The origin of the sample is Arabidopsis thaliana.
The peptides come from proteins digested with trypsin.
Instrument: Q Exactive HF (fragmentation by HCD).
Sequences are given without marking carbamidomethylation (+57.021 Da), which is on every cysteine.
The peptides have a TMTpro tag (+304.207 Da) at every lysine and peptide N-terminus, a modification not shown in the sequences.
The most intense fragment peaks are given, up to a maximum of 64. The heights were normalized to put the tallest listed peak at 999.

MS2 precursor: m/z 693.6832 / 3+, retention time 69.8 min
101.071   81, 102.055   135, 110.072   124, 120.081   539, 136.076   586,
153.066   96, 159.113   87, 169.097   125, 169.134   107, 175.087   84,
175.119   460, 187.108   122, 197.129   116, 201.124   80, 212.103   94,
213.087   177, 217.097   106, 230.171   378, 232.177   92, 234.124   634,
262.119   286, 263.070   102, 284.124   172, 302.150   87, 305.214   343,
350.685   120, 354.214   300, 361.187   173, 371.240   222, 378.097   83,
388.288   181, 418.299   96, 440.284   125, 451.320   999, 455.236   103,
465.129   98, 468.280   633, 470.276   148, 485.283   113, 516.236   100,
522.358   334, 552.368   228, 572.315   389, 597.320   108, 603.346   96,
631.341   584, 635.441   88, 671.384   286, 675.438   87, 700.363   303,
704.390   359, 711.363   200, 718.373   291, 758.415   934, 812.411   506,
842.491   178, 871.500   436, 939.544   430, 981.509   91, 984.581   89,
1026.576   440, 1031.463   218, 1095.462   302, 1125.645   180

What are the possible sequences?
YYSM(ox)DDLLSVSNPVR (prob. 99%)

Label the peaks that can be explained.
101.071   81 [?], 102.055   135 [?], 110.072   124 [?], 120.081   539 [?], 136.076   586 [imm(Y)],
153.066   96 [?], 159.113   87 [?], 169.097   125 [?], 169.134   107 [?], 175.087   84 [?],
175.119   460 [y1], 187.108   122 [?], 197.129   116 [?], 201.124   80 [?], 212.103   94 [?],
213.087   177 [?], 217.097   106 [?], 230.171   378 [?], 232.177   92 [?], 234.124   634 [?],
262.119   286 [?], 263.070   102 [?], 284.124   172 [?], 302.150   87 [?], 305.214   343 [cleaved tag],
350.685   120 [?], 354.214   300 [y3-NH3], 361.187   173 [?], 371.240   222 [y3], 378.097   83 [internal M(ox)DD],
388.288   181 [?], 418.299   96 [?], 440.284   125 [a1], 451.320   999 [?], 455.236   103 [?],
465.129   98 [internal SM(ox)DD], 468.280   633 [b1], 470.276   148 [?], 485.283   113 [y4], 516.236   100 [?],
522.358   334 [?], 552.368   228 [?], 572.315   389 [y5], 597.320   108 [?], 603.346   96 [a2],
631.341   584 [b2], 635.441   88 [?], 671.384   286 [y6], 675.438   87 [?], 700.363   303 [b3-H2O],
704.390   359 [?], 711.363   200 [?], 718.373   291 [b3], 758.415   934 [y7], 812.411   506 [?],
842.491   178 [?], 871.500   436 [y8], 939.544   430 [?], 981.509   91 [?], 984.581   89 [y9],
1026.576   440 [?], 1031.463   218 [b6-CH4SO], 1095.462   302 [b6], 1125.645   180 [?]

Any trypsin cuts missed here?
No, none.

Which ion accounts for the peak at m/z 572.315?
The m/z 572.315 peak is y5, meaning the last 5 residues (SNPVR), charge 1+.